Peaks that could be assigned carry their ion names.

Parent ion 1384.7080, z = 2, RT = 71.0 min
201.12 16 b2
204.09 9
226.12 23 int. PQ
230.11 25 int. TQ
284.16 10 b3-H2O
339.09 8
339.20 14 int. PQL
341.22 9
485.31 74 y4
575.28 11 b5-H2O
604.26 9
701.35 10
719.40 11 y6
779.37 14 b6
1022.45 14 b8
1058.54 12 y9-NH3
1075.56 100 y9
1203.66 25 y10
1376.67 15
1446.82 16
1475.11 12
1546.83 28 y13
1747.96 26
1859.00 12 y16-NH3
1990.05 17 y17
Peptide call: TVTQYWNESLTELKPQMSFPQLK
Confidence: 90%
Also possible: none close
PTMs: none
Molecular formula: C126H194N30O38S
Cleavages seen: 8 of 22
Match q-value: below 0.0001
Precursor neutral mass: 2767.401 Da
Stretches of unproven order: T1-V2, T3-W6, N7-E8, S9-L10, T11-L13, P15-M17, S18-F19, P20-K23

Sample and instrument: Protease used: trypsin. Peptides were fragmented with HCD.